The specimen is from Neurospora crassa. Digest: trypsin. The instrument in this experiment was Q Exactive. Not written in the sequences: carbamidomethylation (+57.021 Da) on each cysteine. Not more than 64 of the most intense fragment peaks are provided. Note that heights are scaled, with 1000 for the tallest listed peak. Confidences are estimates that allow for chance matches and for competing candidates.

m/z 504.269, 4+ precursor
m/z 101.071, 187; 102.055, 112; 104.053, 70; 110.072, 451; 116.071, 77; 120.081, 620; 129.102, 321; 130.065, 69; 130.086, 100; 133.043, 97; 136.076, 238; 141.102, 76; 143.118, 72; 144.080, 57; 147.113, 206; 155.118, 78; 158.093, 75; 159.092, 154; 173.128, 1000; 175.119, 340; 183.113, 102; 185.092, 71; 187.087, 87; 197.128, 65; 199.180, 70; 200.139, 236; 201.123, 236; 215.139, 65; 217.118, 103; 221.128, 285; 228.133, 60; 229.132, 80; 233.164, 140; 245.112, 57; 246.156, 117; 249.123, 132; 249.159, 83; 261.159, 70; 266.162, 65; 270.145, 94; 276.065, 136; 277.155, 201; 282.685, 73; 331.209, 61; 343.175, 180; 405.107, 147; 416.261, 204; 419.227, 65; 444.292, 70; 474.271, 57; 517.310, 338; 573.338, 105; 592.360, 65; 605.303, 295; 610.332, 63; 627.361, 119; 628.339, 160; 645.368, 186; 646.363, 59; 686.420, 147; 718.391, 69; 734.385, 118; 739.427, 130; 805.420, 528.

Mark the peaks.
{"101.071": "Q immonium", "102.055": "E immonium", "110.072": "H immonium", "120.081": "F immonium", "133.043": "C(cam) immonium", "158.093": "y1-NH3", "175.119": "y1", "229.132": "y2-NH3", "246.156": "y2", "266.162": "b2", "405.107": "internal CDE", "416.261": "y4", "474.271": "internal NVLF", "517.310": "y5", "592.360": "b5", "627.361": "y6-H2O", "628.339": "y6-NH3", "645.368": "y6", "739.427": "b6"}

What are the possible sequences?
KHNVLFICDEIQTGIAR
Estimated confidence: 99%

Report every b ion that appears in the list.
b2, b5 and b6.

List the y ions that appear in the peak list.
y1, y2, y4, y5 and y6.

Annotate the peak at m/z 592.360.
The peak at m/z 592.360 is assigned to b5, which represents the first 5 residues (KHNVL), charge 1+.